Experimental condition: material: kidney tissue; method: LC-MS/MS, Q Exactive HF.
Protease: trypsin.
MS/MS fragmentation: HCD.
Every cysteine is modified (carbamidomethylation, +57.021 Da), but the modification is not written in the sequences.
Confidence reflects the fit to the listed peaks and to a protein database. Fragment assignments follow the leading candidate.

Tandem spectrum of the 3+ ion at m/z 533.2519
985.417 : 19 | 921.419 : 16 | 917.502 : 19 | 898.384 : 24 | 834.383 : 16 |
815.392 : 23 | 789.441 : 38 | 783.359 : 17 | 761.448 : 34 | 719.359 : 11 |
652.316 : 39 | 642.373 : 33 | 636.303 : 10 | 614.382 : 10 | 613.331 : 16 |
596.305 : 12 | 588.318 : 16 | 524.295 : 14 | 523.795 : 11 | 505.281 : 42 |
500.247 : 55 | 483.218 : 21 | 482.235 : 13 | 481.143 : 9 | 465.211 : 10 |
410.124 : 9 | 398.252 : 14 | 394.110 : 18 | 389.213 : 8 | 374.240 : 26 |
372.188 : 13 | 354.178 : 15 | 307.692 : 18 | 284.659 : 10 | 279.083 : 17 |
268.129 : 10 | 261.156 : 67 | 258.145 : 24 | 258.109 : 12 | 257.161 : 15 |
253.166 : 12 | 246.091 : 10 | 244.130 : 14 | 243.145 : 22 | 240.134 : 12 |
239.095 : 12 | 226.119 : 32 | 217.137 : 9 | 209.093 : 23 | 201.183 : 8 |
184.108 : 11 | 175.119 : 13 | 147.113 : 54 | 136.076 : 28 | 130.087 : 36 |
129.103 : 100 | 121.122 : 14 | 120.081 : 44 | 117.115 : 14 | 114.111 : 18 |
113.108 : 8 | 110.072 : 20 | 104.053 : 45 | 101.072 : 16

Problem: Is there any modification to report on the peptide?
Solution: Yes. To be listed: oxidation on M9.

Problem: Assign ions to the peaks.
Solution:
101.072,Imm-Q
104.053,Imm-M
129.103,y1-H2O
130.087,y1-NH3
147.113,y1
226.119,b2-NH3
240.134,internal KE-H2O
243.145,b2
244.130,y2-NH3
258.109,internal EQ
258.145,internal KE
261.156,y2
279.083,internal MM(ox)
354.178,b3-H2O
372.188,b3
374.240,y3
394.110,internal DMM(ox)
410.124,internal MM(ox)M
481.143,internal SDMM(ox)
482.235,b4-H2O
483.218,b4-NH3
500.247,b4
505.281,y4
588.318,y5-CH4SO
596.305,b5-NH3
613.331,b5
652.316,y5
719.359,y6-CH4SO
783.359,y6
815.392,b7
834.383,y7-CH4SO
898.384,y7
921.419,y8-CH4SO
985.417,y8

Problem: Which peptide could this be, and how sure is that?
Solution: {"NKEQLSDMM(ox)MINK": "good", "NKEQLSDMMM(ox)INK": "speculative"}

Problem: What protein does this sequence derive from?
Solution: Ras GTPase-activating-like protein IQGAP1 (IQGAP1, P46940), residues 941 to 953.